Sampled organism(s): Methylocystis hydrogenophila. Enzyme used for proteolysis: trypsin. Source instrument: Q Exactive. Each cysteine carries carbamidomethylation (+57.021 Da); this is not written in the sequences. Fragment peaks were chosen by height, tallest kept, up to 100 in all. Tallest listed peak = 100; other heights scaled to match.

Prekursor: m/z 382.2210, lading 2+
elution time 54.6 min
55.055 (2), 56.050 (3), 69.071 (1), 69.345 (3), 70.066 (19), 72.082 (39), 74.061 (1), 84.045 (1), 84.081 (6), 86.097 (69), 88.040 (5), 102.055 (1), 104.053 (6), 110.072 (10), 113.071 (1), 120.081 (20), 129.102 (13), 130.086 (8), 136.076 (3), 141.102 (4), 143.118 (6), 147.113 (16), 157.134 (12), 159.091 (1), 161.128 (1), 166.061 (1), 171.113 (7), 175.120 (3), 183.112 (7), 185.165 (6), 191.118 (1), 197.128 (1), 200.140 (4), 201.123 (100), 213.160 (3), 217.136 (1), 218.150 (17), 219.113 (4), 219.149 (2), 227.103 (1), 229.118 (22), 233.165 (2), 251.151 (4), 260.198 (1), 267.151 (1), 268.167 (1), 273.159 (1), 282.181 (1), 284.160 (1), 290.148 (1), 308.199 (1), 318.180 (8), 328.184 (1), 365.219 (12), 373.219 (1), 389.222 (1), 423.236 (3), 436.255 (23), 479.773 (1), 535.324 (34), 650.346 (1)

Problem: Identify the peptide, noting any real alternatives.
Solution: DLVAFAK
Chance of being right: 95%

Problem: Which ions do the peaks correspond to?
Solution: 147.11 [y1], 218.15 [y2], 365.22 [y3], 436.26 [y4], 535.32 [y5], 268.17 [y5(2+)], 229.12 [b2], 328.18 [b3], 129.10 [y1-H2O], 130.09 [y1-NH3], 200.14 [y2-H2O], 88.04 [a1], 201.12 [a2], 373.22 [precursor-H2O(2+)], 143.12 [int(VA-CO)], 171.11 [int(VA)], 185.17 [int(LV-CO)], 191.12 [int(AF-CO)], 213.16 [int(LV)], 219.11 [int(AF)], 290.15 [int(AFA)], 318.18 [int(VAF)], 389.22 [int(VAFA)], 72.08 [Imm-V], 84.08 [Imm-K-NH3], 86.10 [Imm-L/I], 120.08 [Imm-F]

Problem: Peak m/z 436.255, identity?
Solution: Peak m/z 436.255 -> y4: the last 4 residues (AFAK), charge 1+.